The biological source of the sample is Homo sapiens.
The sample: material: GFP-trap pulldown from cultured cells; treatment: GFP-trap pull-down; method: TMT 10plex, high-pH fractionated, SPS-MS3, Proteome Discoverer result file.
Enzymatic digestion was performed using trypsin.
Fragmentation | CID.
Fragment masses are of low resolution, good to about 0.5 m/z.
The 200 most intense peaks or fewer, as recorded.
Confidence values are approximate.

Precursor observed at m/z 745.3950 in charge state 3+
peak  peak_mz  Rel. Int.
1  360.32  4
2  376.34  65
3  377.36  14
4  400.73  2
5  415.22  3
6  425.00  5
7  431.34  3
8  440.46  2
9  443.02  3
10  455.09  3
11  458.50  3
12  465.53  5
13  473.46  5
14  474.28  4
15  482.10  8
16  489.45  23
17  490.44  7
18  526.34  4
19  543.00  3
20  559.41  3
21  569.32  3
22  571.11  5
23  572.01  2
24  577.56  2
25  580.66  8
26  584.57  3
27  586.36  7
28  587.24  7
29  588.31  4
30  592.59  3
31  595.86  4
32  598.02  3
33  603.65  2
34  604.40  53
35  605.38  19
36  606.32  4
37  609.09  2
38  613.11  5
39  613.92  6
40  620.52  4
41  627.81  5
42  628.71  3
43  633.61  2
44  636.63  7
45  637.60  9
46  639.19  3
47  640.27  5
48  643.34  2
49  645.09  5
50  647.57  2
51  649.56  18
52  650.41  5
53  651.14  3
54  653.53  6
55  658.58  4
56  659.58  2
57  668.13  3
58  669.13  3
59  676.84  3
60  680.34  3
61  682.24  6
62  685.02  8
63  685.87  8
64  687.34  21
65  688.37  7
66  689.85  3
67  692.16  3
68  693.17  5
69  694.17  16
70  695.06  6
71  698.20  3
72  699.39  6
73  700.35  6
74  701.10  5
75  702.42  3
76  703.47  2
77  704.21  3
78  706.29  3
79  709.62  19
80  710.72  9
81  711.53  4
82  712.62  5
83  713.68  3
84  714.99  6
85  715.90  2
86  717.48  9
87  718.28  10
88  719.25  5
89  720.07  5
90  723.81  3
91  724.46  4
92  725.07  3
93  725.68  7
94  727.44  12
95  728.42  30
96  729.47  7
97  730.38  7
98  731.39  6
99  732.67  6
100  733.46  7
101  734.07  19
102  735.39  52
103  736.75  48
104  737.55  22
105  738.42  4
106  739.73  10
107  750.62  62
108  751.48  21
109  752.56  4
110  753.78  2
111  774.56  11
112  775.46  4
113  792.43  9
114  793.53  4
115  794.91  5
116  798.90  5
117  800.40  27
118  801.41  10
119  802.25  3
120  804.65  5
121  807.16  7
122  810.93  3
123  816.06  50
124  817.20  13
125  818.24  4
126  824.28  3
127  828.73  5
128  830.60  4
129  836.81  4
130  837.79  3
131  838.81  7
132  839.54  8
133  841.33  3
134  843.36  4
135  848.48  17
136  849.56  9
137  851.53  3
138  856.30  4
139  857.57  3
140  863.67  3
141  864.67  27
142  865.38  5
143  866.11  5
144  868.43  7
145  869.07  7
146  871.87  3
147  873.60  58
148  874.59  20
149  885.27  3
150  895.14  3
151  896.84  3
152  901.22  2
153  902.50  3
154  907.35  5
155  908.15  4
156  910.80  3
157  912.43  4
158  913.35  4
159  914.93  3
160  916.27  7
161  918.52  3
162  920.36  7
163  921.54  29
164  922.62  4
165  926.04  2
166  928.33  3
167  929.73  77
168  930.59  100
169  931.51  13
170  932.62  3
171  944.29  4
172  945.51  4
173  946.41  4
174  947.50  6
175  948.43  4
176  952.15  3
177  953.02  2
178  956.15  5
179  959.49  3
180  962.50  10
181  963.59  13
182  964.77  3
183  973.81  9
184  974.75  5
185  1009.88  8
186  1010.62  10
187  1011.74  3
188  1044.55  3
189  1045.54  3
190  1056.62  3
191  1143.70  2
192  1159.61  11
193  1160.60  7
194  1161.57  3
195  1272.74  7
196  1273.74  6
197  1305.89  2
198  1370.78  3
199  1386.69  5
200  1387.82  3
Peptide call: [+229.1629]-SN[+0.9840]QQLENDLNLMDIK[+229.1629]
Chance of being right: 45%
Alternatives: [+229.1629]-SNQQLEN[+0.9840]DLNLMDIK[+229.1629] (confidence 25%); [+229.1629]-SNQQ[+0.9840]LENDLNLMDIK[+229.1629] (confidence 10%); [+229.1629]-SNQ[+0.9840]QLENDLNLMDIK[+229.1629] (confidence 5%); another sequence or form (confidence 15%)
Precursor neutral mass: 2233.163 Da
Peak annotations for the first candidate: y1 (376.34) | y1 isotope (377.36) | y2 (489.45) | y2 isotope (490.44) | y3 (604.40) | y3 isotope (605.38) | b10-H2O++ (685.02) | b10++ (694.17) | y10++ or y4-H2O (717.48) | y4 (735.39) | precursor-H2O+++ (739.73) | b11++ (750.62) | b12++ (816.06) | y5 (848.48) | y5 isotope (849.56) | b13-H2O++ (864.67) | b13++ (873.60) | b14++ (929.73) | b6 (930.59) | b6 isotope (931.51) | y6 (962.50) | b7 (1044.55) | b7 isotope (1045.54) | b8 (1159.61) | b8 isotope (1160.60) | b9 (1272.74) | b9 isotope (1273.74) | b10 (1386.69) | b10 isotope (1387.82)